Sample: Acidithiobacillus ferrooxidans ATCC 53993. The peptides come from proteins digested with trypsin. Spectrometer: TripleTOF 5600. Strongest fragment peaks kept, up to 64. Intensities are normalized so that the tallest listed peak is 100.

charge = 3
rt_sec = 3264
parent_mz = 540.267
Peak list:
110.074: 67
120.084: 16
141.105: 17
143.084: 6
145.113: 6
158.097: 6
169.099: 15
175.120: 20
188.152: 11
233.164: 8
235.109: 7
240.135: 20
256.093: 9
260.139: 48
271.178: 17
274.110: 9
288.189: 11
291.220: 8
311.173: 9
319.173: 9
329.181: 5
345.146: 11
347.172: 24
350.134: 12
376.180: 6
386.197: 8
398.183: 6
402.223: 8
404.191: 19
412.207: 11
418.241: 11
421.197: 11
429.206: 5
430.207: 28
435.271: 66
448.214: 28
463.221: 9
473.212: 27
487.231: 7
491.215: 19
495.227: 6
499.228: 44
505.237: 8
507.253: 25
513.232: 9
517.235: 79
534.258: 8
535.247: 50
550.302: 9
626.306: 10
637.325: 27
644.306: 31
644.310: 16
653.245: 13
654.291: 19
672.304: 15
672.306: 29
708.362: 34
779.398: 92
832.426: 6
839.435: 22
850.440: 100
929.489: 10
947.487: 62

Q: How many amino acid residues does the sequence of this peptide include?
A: Length: 14 residues.

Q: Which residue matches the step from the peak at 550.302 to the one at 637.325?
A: The spacing comes out at 87.023. That corresponds to serine (S), residue mass 87.032.

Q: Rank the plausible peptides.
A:
1. (itraq4)-DSTSHPAAASDFLR, 0.99

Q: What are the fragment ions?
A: 850.440 y8 | 779.398 y7 | 517.235 b4-H2O | 110.074 imm(H) | 435.271 y3 | 947.487 y9 | 535.247 b4 | 260.139 b1 | 708.362 y6 | 672.306 b5 | 430.207 b3-H2O | 448.214 b3 | 637.325 y5 | 507.253 a4 | 347.172 b2 | 175.120 y1 | 240.135 internal PAA | 654.291 b5-H2O | 271.178 y2-NH3 | 644.310 a5 | 120.084 imm(F) | 350.134 internal SDF | 418.241 y3-NH3 | 929.489 y9-H2O | 550.302 y4 | 463.221 internal SDFL | 513.232 internal PAAASD | 319.173 y5^2 | 311.173 internal PAAA | 534.258 prec-H2O^3 | 832.426 y8-H2O | 376.180 b6-H2O^2

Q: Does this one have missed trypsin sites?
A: None.